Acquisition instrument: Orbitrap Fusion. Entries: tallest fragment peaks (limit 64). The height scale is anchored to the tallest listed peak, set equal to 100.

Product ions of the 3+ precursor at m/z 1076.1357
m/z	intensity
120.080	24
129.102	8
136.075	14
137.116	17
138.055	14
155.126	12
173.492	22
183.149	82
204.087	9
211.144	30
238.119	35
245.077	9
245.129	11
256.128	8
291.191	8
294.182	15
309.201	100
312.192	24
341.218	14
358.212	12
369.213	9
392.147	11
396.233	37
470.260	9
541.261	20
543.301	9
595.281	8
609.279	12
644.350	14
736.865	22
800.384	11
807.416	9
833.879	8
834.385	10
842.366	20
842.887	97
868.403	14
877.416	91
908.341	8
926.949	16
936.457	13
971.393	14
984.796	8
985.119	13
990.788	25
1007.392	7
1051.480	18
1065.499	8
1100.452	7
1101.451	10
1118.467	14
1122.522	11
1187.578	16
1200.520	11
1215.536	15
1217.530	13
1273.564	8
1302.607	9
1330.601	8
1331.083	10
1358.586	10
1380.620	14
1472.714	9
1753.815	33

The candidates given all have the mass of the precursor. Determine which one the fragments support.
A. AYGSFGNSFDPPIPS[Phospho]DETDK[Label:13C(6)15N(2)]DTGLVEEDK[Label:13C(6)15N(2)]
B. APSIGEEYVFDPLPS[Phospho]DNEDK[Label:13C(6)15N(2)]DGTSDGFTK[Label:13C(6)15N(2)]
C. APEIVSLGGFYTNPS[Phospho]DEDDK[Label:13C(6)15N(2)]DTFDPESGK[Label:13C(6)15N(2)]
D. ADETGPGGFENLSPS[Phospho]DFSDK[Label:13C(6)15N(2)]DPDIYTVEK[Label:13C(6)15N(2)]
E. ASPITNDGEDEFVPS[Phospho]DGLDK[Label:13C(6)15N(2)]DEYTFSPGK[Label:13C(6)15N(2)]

E, that is, ASPITNDGEDEFVPS[Phospho]DGLDK[Label:13C(6)15N(2)]DEYTFSPGK[Label:13C(6)15N(2)]. Per candidate, the matched b and y ions number 2 for A, 3 for B, 1 for C, 1 for D and 15 for E.

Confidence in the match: 99%
Fragment annotation: {"imm(F)": 120.080, "imm(Y)": 136.075, "y1-18": 137.116, "y1": 155.126, "int. PI-28": 183.149, "int. PI": 211.144, "b3-18": 238.119, "int. ED": 245.077, "b3": 256.128, "y3-18": 291.191, "int. PIT-18": 294.182, "y3": 309.201, "int. PIT": 312.192, "a4": 341.218, "b4": 369.213, "int. DEF": 392.147, "y4": 396.233, "b5": 470.260, "int. PITND": 541.261, "y5": 543.301, "y6": 644.350, "y13^2+": 736.865, "y7": 807.416, "y16-98^2+": 877.416, "y17-98^2+": 926.949, "y8": 936.457, "y9": 1051.480, "y20-98^2+": 1122.522, "y10": 1187.578, "y22-98^2+": 1215.536, "y11": 1302.607, "b13-17": 1358.586, "y25-98^2+": 1380.620, "y13": 1472.714, "y16-98": 1753.815}